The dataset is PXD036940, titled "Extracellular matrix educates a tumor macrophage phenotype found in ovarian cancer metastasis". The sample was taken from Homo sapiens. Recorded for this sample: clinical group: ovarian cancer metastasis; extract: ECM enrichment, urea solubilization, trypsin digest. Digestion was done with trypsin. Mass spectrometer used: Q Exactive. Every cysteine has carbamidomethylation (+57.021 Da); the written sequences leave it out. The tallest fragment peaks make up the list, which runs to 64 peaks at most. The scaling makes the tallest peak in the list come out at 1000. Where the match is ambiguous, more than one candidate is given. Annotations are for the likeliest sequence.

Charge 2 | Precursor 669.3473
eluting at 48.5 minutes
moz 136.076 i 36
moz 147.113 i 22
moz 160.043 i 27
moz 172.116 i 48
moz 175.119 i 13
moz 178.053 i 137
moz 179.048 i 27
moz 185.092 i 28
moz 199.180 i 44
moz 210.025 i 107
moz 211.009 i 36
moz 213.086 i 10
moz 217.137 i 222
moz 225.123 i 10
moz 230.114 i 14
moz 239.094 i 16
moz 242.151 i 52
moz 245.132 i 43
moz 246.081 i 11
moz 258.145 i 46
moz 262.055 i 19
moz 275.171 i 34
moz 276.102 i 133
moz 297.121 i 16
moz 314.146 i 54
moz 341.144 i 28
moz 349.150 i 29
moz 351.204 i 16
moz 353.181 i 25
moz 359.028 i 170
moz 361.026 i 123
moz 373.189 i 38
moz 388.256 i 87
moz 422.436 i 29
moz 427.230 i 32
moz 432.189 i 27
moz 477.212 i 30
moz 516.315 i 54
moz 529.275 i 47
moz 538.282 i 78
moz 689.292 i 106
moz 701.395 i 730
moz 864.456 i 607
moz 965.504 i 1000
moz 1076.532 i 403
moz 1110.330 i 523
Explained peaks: {"y1 +K": 147.113, "y2 +Q": 275.171, "y3 +L": 388.256, "y4 +Q": 516.315, "y6 +GQ": 701.395, "y6 2+": 351.204, "y7 +Y": 864.456, "y8 +T": 965.504, "b2 +ML": 245.132, "b3 +Q": 373.189, "y2-NH3": 258.145, "y9-NH3": 1076.532, "y9-H2O 2+": 538.282, "a2": 217.137, "internal-QT": 230.114, "internal-LQ": 242.151, "internal-GQQ": 314.146, "internal-YGQ": 349.150, "internal-GQQL": 427.230, "internal-YGQQ": 477.212, "imm(Y)": 136.076}
Candidates: {"MLQTYGQQLQK": "confident"}
Formula: C58H96N16O18S
Monoisotopic mass: 1336.6809 Da
Precursor mass error: -0.7 ppm
Matched intensity: 67%
Bond coverage: 8 of 10
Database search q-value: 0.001
Measured neutral mass: 1336.680 Da